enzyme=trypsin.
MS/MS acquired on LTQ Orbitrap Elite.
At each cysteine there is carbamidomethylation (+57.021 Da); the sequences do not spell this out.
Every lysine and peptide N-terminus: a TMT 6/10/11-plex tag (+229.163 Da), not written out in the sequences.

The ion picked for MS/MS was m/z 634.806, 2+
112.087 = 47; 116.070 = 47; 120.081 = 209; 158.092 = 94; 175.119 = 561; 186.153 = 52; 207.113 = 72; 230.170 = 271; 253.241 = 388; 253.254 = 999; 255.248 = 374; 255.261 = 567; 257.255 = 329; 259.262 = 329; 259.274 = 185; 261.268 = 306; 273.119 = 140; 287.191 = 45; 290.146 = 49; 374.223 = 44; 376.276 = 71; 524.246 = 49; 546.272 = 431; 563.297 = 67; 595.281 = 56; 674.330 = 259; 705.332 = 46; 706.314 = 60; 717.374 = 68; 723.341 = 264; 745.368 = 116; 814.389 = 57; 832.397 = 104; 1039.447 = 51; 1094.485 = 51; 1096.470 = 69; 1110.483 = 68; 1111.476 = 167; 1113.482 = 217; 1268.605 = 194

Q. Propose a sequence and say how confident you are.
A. GSGDQASFDR
Confidence in the match: very strong, 99%

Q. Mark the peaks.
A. 175.119 y1+, 290.146 y2+, 524.246 y4+, 595.281 y5+, 723.341 y6+, 287.191 b1+, 374.223 b2+, 546.272 b4+, 674.330 b5+, 745.368 b6+, 832.397 b7+, 1094.485 b9+, 158.092 y1-NH3+, 273.119 y2-NH3+, 705.332 y6-H2O+, 706.314 y6-NH3+, 814.389 b7-H2O+, 717.374 a6+, 1268.605 p+, 112.087 immonium R-NH3, 120.081 immonium F, 230.170 whole tag

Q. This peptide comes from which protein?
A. Uncharacterized protein (MGAL_10B038214, A0A8B6CNY4), residues 1025 to 1034; the same sequence is also encoded elsewhere (other genes: 1).

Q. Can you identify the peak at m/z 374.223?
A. m/z 374.223 corresponds to b2+, i.e. the first 2 residues (GS), charge 1+.